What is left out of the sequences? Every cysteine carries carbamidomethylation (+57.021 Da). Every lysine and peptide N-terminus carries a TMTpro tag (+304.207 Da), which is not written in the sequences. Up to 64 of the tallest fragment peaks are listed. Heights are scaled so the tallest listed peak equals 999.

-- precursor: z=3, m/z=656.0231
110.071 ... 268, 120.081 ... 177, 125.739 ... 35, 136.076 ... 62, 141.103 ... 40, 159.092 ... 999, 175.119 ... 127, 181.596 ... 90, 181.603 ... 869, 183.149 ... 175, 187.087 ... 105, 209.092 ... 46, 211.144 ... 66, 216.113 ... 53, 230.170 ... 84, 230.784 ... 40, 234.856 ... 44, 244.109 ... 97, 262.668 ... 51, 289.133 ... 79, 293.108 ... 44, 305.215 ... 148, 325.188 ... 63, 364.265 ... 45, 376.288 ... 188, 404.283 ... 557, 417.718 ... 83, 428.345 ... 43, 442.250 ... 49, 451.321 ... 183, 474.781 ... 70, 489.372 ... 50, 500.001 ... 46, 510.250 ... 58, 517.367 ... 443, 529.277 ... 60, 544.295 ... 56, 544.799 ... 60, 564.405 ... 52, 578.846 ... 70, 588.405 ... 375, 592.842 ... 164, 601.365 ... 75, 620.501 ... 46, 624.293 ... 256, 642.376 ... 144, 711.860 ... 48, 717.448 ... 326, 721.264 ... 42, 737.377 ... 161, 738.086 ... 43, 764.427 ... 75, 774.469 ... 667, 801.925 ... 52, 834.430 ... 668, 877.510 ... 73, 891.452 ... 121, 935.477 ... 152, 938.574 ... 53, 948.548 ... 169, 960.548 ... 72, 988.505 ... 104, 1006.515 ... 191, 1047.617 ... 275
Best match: VLAEGWATPLNGFMR
Chance of being right: 0.99
PTMs: only the fixed ones
Molecular formula: C84[13C]7H141N21[15N]2O23S
Error: +0.4 ppm
Intensity explained: 63%
Bonds covered: 12 of 14
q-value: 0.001
Protein: Bifunctional 3'-phosphoadenosine 5'-phosphosulfate synthase 1 (Papss1, Q60967)
Residues: 269-283
Protein's organism: Mus musculus
Peaks accounted for:
  175.119 y1
  510.250 y4
  624.293 y5
  737.377 y6
  834.430 y7
  417.718 y7^2
  935.477 y8
  1006.515 y9
  404.283 b1
  517.367 b2
  588.405 b3
  717.448 b4
  774.469 b5
  960.548 b6
  289.133 y2-NH3
  988.505 y9-H2O
  376.288 a1
  489.372 a2
  183.149 PL-CO internal
  211.144 PL internal
  216.113 GW-CO internal
  244.109 GW internal
  325.188 PLN internal
  529.277 PLNGF internal
  120.081 immonium F
  159.092 immonium W
  305.215 whole tag

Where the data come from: Sample from Mus musculus. Conditions of this sample: multiplex: pooled TMTpro-16plex channels of mixed experimental conditions. The peptides result from digestion with trypsin. Fragmentation: HCD; instrument: Orbitrap Eclipse.